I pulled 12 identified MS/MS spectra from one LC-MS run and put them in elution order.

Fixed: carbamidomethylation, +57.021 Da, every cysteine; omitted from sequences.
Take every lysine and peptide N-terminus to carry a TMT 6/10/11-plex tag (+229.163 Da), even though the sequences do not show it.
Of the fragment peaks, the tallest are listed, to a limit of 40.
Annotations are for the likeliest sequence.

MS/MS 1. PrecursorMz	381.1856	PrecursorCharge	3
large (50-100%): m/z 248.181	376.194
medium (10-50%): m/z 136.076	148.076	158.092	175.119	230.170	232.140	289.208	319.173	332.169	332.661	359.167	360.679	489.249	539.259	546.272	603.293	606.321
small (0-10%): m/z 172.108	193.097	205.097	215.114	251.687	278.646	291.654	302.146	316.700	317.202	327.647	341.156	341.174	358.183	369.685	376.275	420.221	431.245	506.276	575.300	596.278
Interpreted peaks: {"Y immonium": 136.08, "y1-NH3": 158.09, "y1": 175.12, "y2-NH3": 215.11, "tag ion": 230.17, "y2": 232.14, "y3-NH3": 302.15, "y3": 319.17, "y4-H2O": 358.18, "y4-NH3": 359.17, "y4": 376.19, "b3": 431.25, "y5": 539.26, "b4": 546.27, "a5": 575.30, "y6": 596.28, "b5": 603.29}
Possible identities: {"GGSDGYGSGR": "99%"}
Molecular formula: C43[13C]4H73N14[15N]O18; Calculated monoisotopic mass: 1140.5363 Da; Matched intensity: 52%; Bond coverage: 7 of 9; Species: Homo sapiens

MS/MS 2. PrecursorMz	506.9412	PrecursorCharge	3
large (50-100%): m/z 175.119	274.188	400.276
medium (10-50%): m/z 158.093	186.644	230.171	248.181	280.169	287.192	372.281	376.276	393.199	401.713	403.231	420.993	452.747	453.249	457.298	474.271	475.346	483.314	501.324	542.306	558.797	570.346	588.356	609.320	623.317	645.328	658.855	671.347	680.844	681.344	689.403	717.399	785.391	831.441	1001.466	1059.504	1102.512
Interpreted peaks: {"y1-NH3": 158.09, "y1": 175.12, "tag ion": 230.17, "y2": 274.19, "y4^2+": 280.17, "b1": 287.19, "a2": 372.28, "y6-NH3^2+": 393.20, "b2": 400.28, "y6^2+": 401.71, "y3": 403.23, "b3-H2O": 483.31, "b3": 501.32, "y4-NH3": 542.31, "b8^2+": 558.80, "b4-H2O": 570.35, "b4": 588.36, "b9^2+": 623.32, "y5-NH3": 671.35, "a5": 689.40, "b5": 717.40, "y6-NH3": 785.39, "b6": 831.44, "y8-NH3": 1001.47, "y9-NH3": 1102.51}
Possible identities: {"GITSENEREVR": "99%"}
Molecular formula: C59[13C]4H108N19[15N]O23; Calculated monoisotopic mass: 1517.8001 Da; Matched intensity: 68%; Bond coverage: 10 of 10; Species: Homo sapiens

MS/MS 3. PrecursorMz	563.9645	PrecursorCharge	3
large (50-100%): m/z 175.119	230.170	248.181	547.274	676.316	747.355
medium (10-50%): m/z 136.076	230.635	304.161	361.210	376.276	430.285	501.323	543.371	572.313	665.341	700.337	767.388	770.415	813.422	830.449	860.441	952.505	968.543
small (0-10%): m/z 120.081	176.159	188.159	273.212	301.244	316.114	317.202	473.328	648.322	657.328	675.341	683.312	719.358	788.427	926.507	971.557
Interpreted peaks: {"y1": 175.12, "tag ion": 230.17, "y3^2+": 230.64, "y2": 304.16, "int ADE": 316.11, "b1": 361.21, "b3": 547.27, "y9^2+": 572.31, "a4": 648.32, "y11^2+": 665.34, "b4": 676.32, "y5-NH3": 700.34, "a5": 719.36, "b5": 747.36, "y6-NH3": 813.42, "y6": 830.45, "b6": 860.44, "y7-NH3": 926.51}
Possible identities: {"MADEAILQERER": "99%"}
Molecular formula: C67[13C]4H121N20[15N]O24S; Calculated monoisotopic mass: 1688.8719 Da; Matched intensity: 64%; Bond coverage: 8 of 11; Species: Homo sapiens

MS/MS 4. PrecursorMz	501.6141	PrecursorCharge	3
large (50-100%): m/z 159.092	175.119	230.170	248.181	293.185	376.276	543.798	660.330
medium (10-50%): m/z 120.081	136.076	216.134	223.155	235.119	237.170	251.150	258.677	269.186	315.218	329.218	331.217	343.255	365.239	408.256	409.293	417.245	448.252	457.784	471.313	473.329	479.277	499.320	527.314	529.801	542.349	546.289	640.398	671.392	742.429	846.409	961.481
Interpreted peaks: {"W immonium": 159.09, "y1": 175.12, "tag ion": 230.17, "b4^2+": 329.22, "y3": 417.25, "b6^2+": 479.28, "b3-NH3": 527.31, "b7^2+": 543.80, "y4": 546.29, "b4-NH3": 640.40, "y5": 660.33, "y6": 846.41}
Possible identities: {"RGTLWNEIER": "99%"}
Molecular formula: C63[13C]4H108N19[15N]O19; Calculated monoisotopic mass: 1501.8204 Da; Matched intensity: 41%; Bond coverage: 5 of 9; Species: Homo sapiens

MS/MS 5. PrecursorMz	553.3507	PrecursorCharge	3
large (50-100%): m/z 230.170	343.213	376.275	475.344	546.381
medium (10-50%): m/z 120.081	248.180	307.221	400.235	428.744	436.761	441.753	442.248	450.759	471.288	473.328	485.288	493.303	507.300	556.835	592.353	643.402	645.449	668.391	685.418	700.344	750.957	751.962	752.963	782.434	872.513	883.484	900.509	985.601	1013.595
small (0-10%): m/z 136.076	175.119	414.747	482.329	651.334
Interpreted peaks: {"tag ion": 230.17, "b4^2+": 343.21, "y1": 376.28, "b5^2+": 400.24, "b6-H2O^2+": 441.75, "b6-NH3^2+": 442.25, "b6^2+": 450.76, "y2": 475.34, "b2-NH3": 482.33, "b7^2+": 507.30, "y3": 546.38, "b8^2+": 556.84, "b9^2+": 592.35, "y4": 645.45, "b4-NH3": 668.39, "b4": 685.42, "b5-NH3": 782.43, "a6": 872.51, "b6-NH3": 883.48, "b6": 900.51, "a7": 985.60, "b7": 1013.60}
Possible identities: {"LRADNTLVAVK": "99%"}
Molecular formula: C68[13C]8H134N18[15N]2O20; Calculated monoisotopic mass: 1657.0292 Da; Matched intensity: 68%; Bond coverage: 7 of 10; Species: Homo sapiens

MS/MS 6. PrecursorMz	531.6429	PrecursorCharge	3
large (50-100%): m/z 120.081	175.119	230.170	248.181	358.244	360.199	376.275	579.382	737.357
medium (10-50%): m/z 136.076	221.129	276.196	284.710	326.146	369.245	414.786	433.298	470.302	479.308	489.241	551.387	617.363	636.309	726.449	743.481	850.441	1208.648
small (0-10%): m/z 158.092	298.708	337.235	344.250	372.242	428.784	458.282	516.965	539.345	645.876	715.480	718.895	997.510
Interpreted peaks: {"F immonium": 120.08, "y1-NH3": 158.09, "y1": 175.12, "tag ion": 230.17, "b3^2+": 298.71, "y3": 360.20, "b4^2+": 372.24, "b5^2+": 428.78, "b6-H2O^2+": 470.30, "b6^2+": 479.31, "y4": 489.24, "b3-NH3": 579.38, "b8^2+": 617.36, "y5": 636.31, "b9^2+": 645.88, "a4": 715.48, "b4-NH3": 726.45, "y6": 737.36, "b4": 743.48, "y7": 850.44, "y8": 997.51}
Possible identities: {"RPIFITFEGQR": "99%"}
Molecular formula: C71[13C]4H118N19[15N]O18; Calculated monoisotopic mass: 1591.9038 Da; Matched intensity: 60%; Bond coverage: 8 of 10; Species: Homo sapiens

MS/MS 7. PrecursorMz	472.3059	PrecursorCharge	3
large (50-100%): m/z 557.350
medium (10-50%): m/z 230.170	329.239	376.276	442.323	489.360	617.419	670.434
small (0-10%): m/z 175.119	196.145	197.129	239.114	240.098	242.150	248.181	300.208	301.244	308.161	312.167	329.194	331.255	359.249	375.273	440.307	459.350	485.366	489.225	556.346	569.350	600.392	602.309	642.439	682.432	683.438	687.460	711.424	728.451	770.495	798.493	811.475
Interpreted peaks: {"tag ion": 230.17, "int LQ": 242.15, "a1": 301.24, "b1": 329.24, "y1-NH3": 359.25, "y1": 376.28, "b2": 442.32, "y2": 489.36, "b3": 557.35, "y3-NH3": 600.39, "y3": 617.42, "a4": 642.44, "b4": 670.43, "y4-NH3": 728.45, "a5": 770.50, "b5": 798.49}
Possible identities: {"VLDLQQIK": "99%"}
Molecular formula: C59[13C]8H117N13[15N]2O17; Calculated monoisotopic mass: 1413.8961 Da; Matched intensity: 82%; Bond coverage: 7 of 7; Species: Homo sapiens

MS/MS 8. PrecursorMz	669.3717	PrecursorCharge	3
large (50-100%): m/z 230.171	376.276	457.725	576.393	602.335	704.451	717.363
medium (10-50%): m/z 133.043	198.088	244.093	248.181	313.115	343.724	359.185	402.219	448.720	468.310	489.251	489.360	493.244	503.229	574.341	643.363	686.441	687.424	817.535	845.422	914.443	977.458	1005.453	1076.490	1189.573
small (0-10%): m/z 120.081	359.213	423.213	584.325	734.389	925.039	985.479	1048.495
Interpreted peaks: {"C(cam) immonium": 133.04, "tag ion": 230.17, "int DQ": 244.09, "y4-H2O^2+": 343.72, "y1": 376.28, "b2": 402.22, "b3": 489.25, "y2": 489.36, "a4": 574.34, "y3": 576.39, "b4-H2O": 584.33, "b4": 602.34, "y4-H2O": 686.44, "y4-NH3": 687.42, "y4": 704.45, "b5": 717.36, "y5": 817.54, "b6": 845.42, "a7": 977.46, "b7": 1005.45, "a8": 1048.50, "b8": 1076.49, "b9": 1189.57}
Possible identities: {"GDSIDQCALIQSIK": "99%"}
Molecular formula: C80[13C]8H150N20[15N]2O28S; Calculated monoisotopic mass: 2005.0920 Da; Matched intensity: 74%; Bond coverage: 12 of 13; Species: Homo sapiens

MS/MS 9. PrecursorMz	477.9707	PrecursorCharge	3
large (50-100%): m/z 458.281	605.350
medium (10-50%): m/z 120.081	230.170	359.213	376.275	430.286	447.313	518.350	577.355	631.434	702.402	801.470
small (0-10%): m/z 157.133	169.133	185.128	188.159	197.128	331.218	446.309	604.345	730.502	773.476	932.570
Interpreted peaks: {"F immonium": 120.08, "int LA-CO": 157.13, "int PV-CO": 169.13, "int LA": 185.13, "int PV": 197.13, "tag ion": 230.17, "a1": 331.22, "b1": 359.21, "y1": 376.28, "a2": 430.29, "y2": 447.31, "b2": 458.28, "y3": 518.35, "a3": 577.36, "b3": 605.35, "y4": 631.43, "b4": 702.40, "y5": 730.50, "a5": 773.48, "b5": 801.47}
Possible identities: {"EVFPVLAAK": "99%"}
Molecular formula: C63[13C]8H116N12[15N]2O16; Calculated monoisotopic mass: 1430.8903 Da; Matched intensity: 98%; Bond coverage: 8 of 8; Species: Homo sapiens

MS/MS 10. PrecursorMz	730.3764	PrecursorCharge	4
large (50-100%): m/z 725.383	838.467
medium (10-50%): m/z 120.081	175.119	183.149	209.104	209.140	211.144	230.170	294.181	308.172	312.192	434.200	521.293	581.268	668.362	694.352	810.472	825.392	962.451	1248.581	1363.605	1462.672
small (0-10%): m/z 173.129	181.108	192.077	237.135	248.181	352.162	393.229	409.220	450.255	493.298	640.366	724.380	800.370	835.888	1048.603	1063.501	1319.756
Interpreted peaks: {"F immonium": 120.08, "y1": 175.12, "int AH-CO": 181.11, "int LP-CO": 183.15, "int AH": 209.10, "int HV-CO": 209.14, "int LP": 211.14, "tag ion": 230.17, "int HV": 237.14, "int PIT-H2O": 294.18, "int VAH": 308.17, "int PIT": 312.19, "int HVD": 352.16, "int TVAH": 409.22, "y4": 434.20, "b2": 450.26, "a3": 493.30, "b3": 521.29, "y5": 581.27, "a4": 640.37, "b4": 668.36, "y6": 694.35, "b5": 725.38, "y14^2+": 800.37, "a6": 810.47, "y7": 825.39, "y15^2+": 835.89, "b6": 838.47, "y8": 962.45, "b8": 1048.60, "y9": 1063.50, "y11": 1248.58, "b11": 1319.76, "y12": 1363.61, "y13": 1462.67}
Possible identities: {"YGAFGLPITVAHVDGQTHMLFGSDR": "99%"}
Molecular formula: C129[13C]4H201N34[15N]O37S; Calculated monoisotopic mass: 2917.4748 Da; Matched intensity: 96%; Bond coverage: 18 of 24; Species: Homo sapiens

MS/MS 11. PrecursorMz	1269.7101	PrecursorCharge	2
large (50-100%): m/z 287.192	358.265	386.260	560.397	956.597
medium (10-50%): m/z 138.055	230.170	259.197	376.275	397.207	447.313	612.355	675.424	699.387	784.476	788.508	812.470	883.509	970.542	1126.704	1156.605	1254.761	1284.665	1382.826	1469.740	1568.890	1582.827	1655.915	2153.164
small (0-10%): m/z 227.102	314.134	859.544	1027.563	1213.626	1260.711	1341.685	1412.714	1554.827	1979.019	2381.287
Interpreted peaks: {"int PE": 227.10, "tag ion": 230.17, "a1": 259.20, "b1": 287.19, "int PES": 314.13, "a2": 358.27, "y1": 376.28, "b2": 386.26, "int PALD": 397.21, "y2": 447.31, "y3": 560.40, "b4": 612.36, "y4": 675.42, "b5": 699.39, "a6": 784.48, "y5": 788.51, "b6": 812.47, "y6": 859.54, "b7": 883.51, "y7": 956.60, "b8": 970.54, "b9": 1027.56, "y9": 1126.70, "b10": 1156.61, "b11": 1213.63, "y11": 1254.76, "precursor-H2O^2+": 1260.71, "b12": 1284.67, "b13": 1341.69, "y13": 1382.83, "b14": 1412.71, "b15": 1469.74, "a16": 1554.83, "y15": 1568.89, "b16": 1582.83, "y16": 1655.92, "b20": 1979.02, "y21": 2153.16}
Possible identities: {"GVPESLASGEGAGAGLPALDLAK": "99%"}
Molecular formula: C106[13C]8H190N26[15N]2O36; Calculated monoisotopic mass: 2537.4107 Da; Matched intensity: 98%; Bond coverage: 21 of 22; Species: Homo sapiens

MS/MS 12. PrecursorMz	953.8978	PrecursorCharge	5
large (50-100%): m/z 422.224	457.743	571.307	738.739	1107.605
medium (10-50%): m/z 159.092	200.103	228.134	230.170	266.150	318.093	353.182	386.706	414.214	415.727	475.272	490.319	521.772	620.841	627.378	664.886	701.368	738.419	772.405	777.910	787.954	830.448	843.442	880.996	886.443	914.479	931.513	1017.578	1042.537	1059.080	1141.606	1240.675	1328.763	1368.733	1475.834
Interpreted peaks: {"W immonium": 159.09, "tag ion": 230.17, "int PPA": 266.15, "int DSD": 318.09, "int PPAS": 353.18, "int VQW": 414.21, "b3": 475.27, "y2": 490.32, "y3": 627.38, "b5": 701.37, "b6": 772.41, "b7": 843.44, "b8": 914.48, "y7-CH4SO": 1017.58, "b9": 1042.54, "b10": 1141.61, "b11": 1240.68, "y10-CH4SO": 1328.76, "b12": 1368.73, "y11-CH4SO": 1475.83}
Possible identities: {"GSTPEAAAQVVQWVSFADSDIVPPASTWVFPTLGIM(+15.99)HHNK": "90%"}
Molecular formula: C212[13C]8H332N52[15N]2O62S; Calculated monoisotopic mass: 4764.4416 Da; Matched intensity: 41%; Bond coverage: 11 of 39; Species: Homo sapiens

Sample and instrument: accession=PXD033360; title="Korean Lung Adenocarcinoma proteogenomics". Species: Homo sapiens. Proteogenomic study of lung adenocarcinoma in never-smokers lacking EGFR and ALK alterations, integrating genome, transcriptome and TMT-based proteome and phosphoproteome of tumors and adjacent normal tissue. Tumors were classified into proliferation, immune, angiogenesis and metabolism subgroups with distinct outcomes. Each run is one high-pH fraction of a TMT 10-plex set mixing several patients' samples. Sample details: material: lung tissue; clinical group: never-smoker lung adenocarcinoma without EGFR or ALK alteration; extract: tryptic peptides, high-pH reversed-phase fraction, global proteome; fraction: 17. The protease used was trypsin. MS/MS on Q Exactive, fragmentation by HCD.